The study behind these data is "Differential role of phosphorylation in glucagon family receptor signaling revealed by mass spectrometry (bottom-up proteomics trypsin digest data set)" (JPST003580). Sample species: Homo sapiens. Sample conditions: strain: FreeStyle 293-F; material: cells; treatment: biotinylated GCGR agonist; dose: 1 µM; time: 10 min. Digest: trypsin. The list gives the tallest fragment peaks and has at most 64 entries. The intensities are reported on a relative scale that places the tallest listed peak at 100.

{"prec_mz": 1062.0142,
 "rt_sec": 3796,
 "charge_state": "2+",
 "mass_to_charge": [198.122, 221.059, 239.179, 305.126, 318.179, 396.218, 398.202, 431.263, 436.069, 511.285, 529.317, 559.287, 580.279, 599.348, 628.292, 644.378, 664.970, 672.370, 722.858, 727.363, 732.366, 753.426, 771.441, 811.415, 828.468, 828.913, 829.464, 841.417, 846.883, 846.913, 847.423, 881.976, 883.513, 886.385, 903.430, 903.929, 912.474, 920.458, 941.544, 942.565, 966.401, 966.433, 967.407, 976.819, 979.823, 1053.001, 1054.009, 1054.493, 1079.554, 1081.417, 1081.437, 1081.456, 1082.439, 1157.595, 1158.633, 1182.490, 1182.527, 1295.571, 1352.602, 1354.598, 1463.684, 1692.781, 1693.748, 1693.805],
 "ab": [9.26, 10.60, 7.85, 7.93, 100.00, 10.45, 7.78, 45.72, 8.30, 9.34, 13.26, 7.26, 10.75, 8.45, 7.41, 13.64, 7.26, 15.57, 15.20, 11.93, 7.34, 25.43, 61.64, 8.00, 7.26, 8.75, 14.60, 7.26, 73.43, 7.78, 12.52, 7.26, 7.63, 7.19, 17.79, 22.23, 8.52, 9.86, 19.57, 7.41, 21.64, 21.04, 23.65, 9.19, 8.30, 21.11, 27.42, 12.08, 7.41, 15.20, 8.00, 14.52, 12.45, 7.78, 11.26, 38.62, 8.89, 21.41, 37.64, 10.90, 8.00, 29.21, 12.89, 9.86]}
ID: GLFLPGSVGITDPC(cam)ESGNFR
Estimated confidence: 90%
Modified residues: carbamidomethylation on C14; Mass error: -0.7 ppm; Bond coverage: 9 of 19; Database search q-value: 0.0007; Taxon: Homo sapiens; Observed mass: 2122.014 Da; Peptide ends: one end was not made by the enzyme
Marked peaks:
b3	318.179
int(PGSVG)	398.202
b4	431.263
int(PGSVGI)	511.285
y5	580.279
a7	644.378
b7	672.370
b8-H2O	753.426
b8	771.441
b9	828.468
y16^2+	846.883
y17^2+	903.430
y17^2+ M+1	903.929
b10	941.544
y8	966.401
y8 M+1	967.407
parent-H2O^2+	1053.001
y9	1081.437
y10	1182.490
y11	1295.571
y12	1352.602
y16	1692.781